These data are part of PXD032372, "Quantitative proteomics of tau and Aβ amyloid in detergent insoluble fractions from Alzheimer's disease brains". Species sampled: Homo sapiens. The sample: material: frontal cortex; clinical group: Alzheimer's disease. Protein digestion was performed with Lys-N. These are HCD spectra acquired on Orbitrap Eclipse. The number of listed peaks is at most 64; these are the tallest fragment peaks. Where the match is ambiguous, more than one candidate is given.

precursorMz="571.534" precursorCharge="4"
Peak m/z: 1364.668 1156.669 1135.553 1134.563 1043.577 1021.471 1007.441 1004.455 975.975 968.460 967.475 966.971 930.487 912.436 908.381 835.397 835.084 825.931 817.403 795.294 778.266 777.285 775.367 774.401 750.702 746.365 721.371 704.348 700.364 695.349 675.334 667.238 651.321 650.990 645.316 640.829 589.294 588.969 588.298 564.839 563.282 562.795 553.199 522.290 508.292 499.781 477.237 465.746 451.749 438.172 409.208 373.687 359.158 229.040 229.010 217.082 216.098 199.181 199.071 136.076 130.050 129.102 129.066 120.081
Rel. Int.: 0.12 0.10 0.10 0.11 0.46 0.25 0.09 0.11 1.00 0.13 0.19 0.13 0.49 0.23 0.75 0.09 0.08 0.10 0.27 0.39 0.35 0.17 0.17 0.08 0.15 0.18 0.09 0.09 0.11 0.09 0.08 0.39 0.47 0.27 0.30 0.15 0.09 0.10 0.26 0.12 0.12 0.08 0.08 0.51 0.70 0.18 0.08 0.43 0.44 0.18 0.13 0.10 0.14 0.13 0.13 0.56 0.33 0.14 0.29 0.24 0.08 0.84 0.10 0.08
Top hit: KDDTKSAALLLQNDHNADVQS (firm, 99%)
Formula: C94H155N29O37; Neutral mass: 2282.107 Da
Interpreted peaks: 975.98 (b18²⁺), 217.08 (y2-NH3), 522.29 (b10²⁺), 930.49 (b9), 651.32 (b18³⁺ iso1), 1043.58 (b10), 465.75 (b9²⁺), 216.10 (y2-H2O), 650.99 (b18³⁺), 817.40 (b8), 588.30 (b5), 967.48 (b18-NH3²⁺), 746.37 (b7), 438.17 (int. DHNA), 359.16 (b3), 966.97 (b18-H2O²⁺), 409.21 (b8²⁺), 373.69 (b7²⁺), 1156.67 (b11), 825.93 (b15²⁺), 588.97 (b16³⁺), 675.33 (b6)